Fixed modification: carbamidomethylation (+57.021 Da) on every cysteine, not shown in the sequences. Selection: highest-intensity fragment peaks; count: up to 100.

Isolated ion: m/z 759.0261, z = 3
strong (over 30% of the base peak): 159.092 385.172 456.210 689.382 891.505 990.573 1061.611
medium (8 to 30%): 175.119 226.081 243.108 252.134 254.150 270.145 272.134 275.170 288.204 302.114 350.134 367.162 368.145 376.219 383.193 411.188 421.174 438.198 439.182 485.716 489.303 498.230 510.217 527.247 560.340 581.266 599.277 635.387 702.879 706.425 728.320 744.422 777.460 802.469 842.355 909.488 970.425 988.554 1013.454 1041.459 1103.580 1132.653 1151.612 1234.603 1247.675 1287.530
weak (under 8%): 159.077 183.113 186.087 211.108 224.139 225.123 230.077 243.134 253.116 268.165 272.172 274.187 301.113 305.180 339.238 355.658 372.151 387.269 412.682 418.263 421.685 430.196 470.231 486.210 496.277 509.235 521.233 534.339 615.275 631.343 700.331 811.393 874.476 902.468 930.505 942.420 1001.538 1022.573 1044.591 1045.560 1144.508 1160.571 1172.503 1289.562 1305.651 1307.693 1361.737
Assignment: RDPETENQAMDWIEAITGAK
Confidence: 99%
Lower-ranked matches: none close
PTMs: none; Explained intensity: 31%; Cleavages seen: 15 of 19; Source protein: Calponin-homology (CH) domain-containing protein (DPMN_044802, A0A9D4HZ24); Organism: Dreissena polymorpha; Neutral mass: 2274.056 Da; Order not shown by the fragments: R1-D2, P3-E4, G18-K20
Fragment matches: imm. W = 159.092; b2 = 272.134; y3 = 275.170; b6-H2O++ = 355.658; ENQ internal = 372.151; y4 = 376.219; b7-H2O++ = 412.682; b7++ = 421.685; b8++ = 485.716; y5 = 489.303; b4 = 498.230; b9++ = 521.233; y6 = 560.340; b5-H2O = 581.266; b5 = 599.277; y7 = 689.382; b6 = 728.320; y8 = 802.469; b7 = 842.355; a8 = 942.420; b8 = 970.425; y9 = 988.554; b9 = 1041.459; y10 = 1103.580; a10 = 1144.508; b10 = 1172.503; y11 = 1234.603; b11 = 1287.530; y12 = 1305.651

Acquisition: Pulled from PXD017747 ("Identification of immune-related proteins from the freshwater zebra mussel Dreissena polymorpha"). The sample was sourced from Dreissena polymorpha. The study looks for immune proteins of the zebra mussel Dreissena polymorpha by exposing pooled hemolymph ex vivo for 4 h to the protozoan Cryptosporidium parvum or to RNA poly I:C (a virus mimic), against unexposed controls. Hemocytes and plasma were analysed separately by label-free shotgun proteomics, with five replicates per condition and compartment. Proteolysis: trypsin. The instrument used was Q Exactive HF.